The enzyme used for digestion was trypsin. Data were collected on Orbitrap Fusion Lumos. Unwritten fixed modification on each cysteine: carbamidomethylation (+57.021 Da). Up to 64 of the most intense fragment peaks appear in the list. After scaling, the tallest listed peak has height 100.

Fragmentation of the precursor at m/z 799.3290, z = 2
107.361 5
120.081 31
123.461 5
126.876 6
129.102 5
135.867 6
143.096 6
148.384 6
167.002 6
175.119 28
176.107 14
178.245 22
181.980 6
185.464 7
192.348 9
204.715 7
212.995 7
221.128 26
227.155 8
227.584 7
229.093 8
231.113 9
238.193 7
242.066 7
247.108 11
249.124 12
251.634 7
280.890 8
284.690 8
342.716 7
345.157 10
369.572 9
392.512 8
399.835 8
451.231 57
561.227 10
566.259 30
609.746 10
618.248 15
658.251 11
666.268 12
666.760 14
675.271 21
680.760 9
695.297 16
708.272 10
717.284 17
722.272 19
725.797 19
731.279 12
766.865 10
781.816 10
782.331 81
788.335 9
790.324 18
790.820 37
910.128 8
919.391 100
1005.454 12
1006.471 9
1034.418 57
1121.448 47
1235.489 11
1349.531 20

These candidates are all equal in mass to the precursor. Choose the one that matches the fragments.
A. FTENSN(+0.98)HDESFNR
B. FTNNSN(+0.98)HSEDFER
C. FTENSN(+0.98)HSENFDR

FTNNSN(+0.98)HSEDFER, option B.

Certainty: 99%
Peak identities: {"imm F": 120.08, "y1+": 175.12, "a2+": 221.13, "internal NN": 229.09, "b2-H2O+": 231.11, "b2+": 249.12, "b3-H2O+": 345.16, "y3+": 451.23, "y9++": 561.23, "y4+": 566.26, "y10++": 618.25, "y11-H2O++": 666.27, "y11-NH3++": 666.76, "y11++": 675.27, "y5+": 695.30, "y12-NH3++": 717.28, "y12++": 725.80, "y6+": 782.33, "precursor-H2O++": 790.32, "precursor-NH3++": 790.82, "y7+": 919.39, "y8+": 1034.42, "y9+": 1121.45, "y10+": 1235.49, "y11+": 1349.53}